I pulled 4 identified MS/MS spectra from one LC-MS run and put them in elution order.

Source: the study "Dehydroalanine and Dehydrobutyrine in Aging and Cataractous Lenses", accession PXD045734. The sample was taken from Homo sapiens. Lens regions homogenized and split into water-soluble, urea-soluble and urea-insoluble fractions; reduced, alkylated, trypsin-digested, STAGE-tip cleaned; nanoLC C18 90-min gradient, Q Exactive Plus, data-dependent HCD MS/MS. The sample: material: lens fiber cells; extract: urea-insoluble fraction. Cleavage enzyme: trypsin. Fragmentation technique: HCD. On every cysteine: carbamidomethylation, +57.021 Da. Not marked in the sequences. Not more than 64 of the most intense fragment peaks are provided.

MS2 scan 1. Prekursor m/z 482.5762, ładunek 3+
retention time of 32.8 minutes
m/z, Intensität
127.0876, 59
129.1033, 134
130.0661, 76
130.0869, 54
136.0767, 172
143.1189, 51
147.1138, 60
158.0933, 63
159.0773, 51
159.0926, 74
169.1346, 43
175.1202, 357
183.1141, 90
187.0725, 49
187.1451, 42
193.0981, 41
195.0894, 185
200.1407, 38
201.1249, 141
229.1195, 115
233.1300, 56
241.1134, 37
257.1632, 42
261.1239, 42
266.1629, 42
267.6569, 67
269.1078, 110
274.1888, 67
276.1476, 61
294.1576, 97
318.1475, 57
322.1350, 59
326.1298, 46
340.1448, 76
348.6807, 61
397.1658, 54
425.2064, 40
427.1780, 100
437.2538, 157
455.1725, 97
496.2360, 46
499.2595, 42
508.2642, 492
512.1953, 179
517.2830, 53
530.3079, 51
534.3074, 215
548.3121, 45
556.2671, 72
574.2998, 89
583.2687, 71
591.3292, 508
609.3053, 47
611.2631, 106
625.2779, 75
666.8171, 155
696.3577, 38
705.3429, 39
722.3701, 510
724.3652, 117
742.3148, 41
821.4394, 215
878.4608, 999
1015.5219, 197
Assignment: IDAMHGVMGPYVR (99%)
Formula: C63H100N18O17S2
Calculated monoisotopic mass: 1444.6955 Da
Bond coverage: 11 of 12
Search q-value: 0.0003
Residues whose order the peaks leave open: A3-M4
Annotated peaks: 136.0767 imm Y, 158.0933 y1-NH3, 159.0773 DA-CO internal, 175.1202 y1, 187.0725 DA internal, 195.0894 HG internal, 201.1249 a2, 229.1195 b2, 233.1300 PY-CO internal, 241.1134 MH-CO internal, 257.1632 y2-NH3, 261.1239 PY internal, 267.6569 y4++, 269.1078 MH internal, 274.1888 y2, 294.1576 HGV internal, 318.1475 GPY internal, 326.1298 MHG internal, 340.1448 AMH internal, 397.1658 AMHG internal, 437.2538 y3, 455.1725 DAMH internal, 496.2360 b10-H2O++, 508.2642 y9++, 517.2830 y4-NH3, 534.3074 y4, 574.2998 y5-NH3, 591.3292 y5, 609.3053 y11++, 625.2779 b6, 666.8171 y12++, 705.3429 y6-NH3, 722.3701 y6, 821.4394 y7, 878.4608 y8, 1015.5219 y9

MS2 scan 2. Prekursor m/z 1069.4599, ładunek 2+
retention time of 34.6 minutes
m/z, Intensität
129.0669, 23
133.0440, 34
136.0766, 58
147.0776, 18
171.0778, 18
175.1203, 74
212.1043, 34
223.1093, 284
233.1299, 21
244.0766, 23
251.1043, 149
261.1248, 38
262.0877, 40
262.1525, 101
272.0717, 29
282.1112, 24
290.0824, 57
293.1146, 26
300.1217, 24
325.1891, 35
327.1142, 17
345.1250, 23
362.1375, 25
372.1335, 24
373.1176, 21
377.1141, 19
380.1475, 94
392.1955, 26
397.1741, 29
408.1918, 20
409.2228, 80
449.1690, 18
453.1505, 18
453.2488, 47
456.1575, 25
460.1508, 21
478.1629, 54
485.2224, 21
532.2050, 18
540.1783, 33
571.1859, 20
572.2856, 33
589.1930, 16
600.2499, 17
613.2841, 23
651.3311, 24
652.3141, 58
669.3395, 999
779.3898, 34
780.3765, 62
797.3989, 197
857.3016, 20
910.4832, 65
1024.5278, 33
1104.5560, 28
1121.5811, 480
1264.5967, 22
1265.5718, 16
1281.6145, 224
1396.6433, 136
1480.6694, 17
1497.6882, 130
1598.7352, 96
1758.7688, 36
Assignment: SYECTTDCPNLQPYFSR (99%)
Formula: C91H132N24O32S2
Calculated monoisotopic mass: 2136.8881 Da
Bond coverage: 15 of 16
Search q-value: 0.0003
Residues whose order the peaks leave open: S1-Y2
Annotated peaks: 133.0440 imm C(cam), 136.0766 imm Y, 175.1203 y1, 212.1043 PN internal, 223.1093 a2, 233.1299 PY-CO internal, 244.0766 CT-H2O internal, 251.1043 b2, 261.1248 PY internal, 262.0877 CT internal, 262.1525 y2, 272.0717 EC-H2O internal, 290.0824 EC internal, 293.1146 YE internal, 325.1891 PNL internal, 362.1375 b3-H2O, 372.1335 CPN internal, 373.1176 DCP internal, 377.1141 TDC internal, 380.1475 b3, 392.1955 y3-NH3, 408.1918 PYF internal, 409.2228 y3, 453.2488 PNLQ internal, 478.1629 CTTD internal, 485.2224 CPNL internal, 540.1783 b4, 572.2856 y4, 651.3311 y5-H2O, 652.3141 y5-NH3, 669.3395 y5, 779.3898 y6-H2O, 780.3765 y6-NH3, 797.3989 y6, 857.3016 b7, 910.4832 y7, 1024.5278 y8, 1104.5560 y9-NH3, 1121.5811 y9, 1264.5967 y10-NH3, 1281.6145 y10, 1396.6433 y11, 1480.6694 y12-NH3, 1497.6882 y12, 1598.7352 y13, 1758.7688 y14

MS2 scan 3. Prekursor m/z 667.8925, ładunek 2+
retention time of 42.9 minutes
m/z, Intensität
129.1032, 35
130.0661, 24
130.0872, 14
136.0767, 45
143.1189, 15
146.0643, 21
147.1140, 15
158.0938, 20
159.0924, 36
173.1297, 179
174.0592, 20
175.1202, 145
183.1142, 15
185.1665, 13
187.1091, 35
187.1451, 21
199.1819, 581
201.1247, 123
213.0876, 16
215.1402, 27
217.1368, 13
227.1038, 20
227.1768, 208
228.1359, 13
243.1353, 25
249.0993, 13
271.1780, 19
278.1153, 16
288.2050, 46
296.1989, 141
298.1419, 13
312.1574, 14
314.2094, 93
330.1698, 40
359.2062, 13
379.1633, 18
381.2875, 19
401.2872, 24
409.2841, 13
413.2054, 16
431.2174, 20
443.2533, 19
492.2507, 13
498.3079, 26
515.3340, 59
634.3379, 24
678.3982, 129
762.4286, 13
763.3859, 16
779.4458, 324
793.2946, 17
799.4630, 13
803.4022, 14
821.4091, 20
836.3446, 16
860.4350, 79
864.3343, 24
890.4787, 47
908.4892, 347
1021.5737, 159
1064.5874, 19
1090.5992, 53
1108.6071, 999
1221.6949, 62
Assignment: IISLETYNLLR (99%)
Formula: C61H103N15O18
Calculated monoisotopic mass: 1333.7606 Da
Bond coverage: 10 of 10
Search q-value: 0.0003
Residues whose order the peaks leave open: none
Annotated peaks: 136.0767 imm Y, 158.0938 y1-NH3, 173.1297 IS-CO internal, 175.1202 y1, 183.1142 IS-H2O internal, 199.1819 a2, 201.1247 IS internal, 215.1402 LE-CO internal, 227.1768 b2, 228.1359 NL internal, 243.1353 LE internal, 271.1780 y2-NH3, 278.1153 YN internal, 288.2050 y2, 296.1989 b3-H2O, 312.1574 SLE-H2O internal, 314.2094 b3, 330.1698 SLE internal, 379.1633 TYN internal, 401.2872 y3, 409.2841 b4-H2O, 431.2174 SLET internal, 443.2533 ISLE internal, 492.2507 TYNL internal, 498.3079 y4-NH3, 515.3340 y4, 678.3982 y5, 779.4458 y6, 890.4787 y7-H2O, 908.4892 y7, 1021.5737 y8, 1090.5992 y9-H2O, 1108.6071 y9, 1221.6949 y10

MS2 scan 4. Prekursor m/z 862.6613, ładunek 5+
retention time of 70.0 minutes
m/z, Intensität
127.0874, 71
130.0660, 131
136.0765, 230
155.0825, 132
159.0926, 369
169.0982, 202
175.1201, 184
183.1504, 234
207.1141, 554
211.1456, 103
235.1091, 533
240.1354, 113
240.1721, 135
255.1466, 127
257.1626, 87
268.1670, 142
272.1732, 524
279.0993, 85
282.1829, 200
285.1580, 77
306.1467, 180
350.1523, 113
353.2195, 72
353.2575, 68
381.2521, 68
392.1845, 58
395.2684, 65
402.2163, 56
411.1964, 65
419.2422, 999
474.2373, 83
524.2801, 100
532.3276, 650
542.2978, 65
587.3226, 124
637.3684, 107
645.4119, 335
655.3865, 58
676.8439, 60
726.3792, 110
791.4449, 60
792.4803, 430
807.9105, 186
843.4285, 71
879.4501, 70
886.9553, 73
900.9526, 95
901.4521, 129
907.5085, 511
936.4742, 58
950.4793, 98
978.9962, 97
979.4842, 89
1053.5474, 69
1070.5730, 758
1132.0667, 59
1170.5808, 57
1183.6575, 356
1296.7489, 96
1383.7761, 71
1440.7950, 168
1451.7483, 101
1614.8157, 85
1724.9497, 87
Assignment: SFAPAILTGNFTNHWVYWVGPIIGGGLGSLLYDFLLFPR (90%)
Formula: C211H302N48O50
Calculated monoisotopic mass: 4308.2564 Da
Bond coverage: 17 of 38
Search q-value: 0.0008
Residues whose order the peaks leave open: S1-F2, P4-A5, L7-I23, G24-L27
Annotated peaks: 127.0874 GP-CO internal, 136.0765 imm Y, 155.0825 GP internal, 159.0926 imm W, 169.0982 AP internal, 175.1201 y1, 183.1504 PI-CO internal, 207.1141 a2, 211.1456 PI internal, 235.1091 b2, 240.1354 APA internal, 255.1466 y2-NH3, 268.1670 GPI internal, 272.1732 y2, 279.0993 YD internal, 282.1829 PAI internal, 285.1580 IGGG internal, 306.1467 b3, 350.1523 YW internal, 353.2195 APAI internal, 381.2521 GPII internal, 392.1845 LYD internal, 395.2684 PAIL internal, 402.2163 y3-NH3, 419.2422 y3, 474.2373 b5, 532.3276 y4, 587.3226 b6, 645.4119 y5, 792.4803 y6, 907.5085 y7, 1053.5474 y8-NH3, 1070.5730 y8, 1183.6575 y9, 1296.7489 y10, 1383.7761 y11, 1440.7950 y12, 1724.9497 y16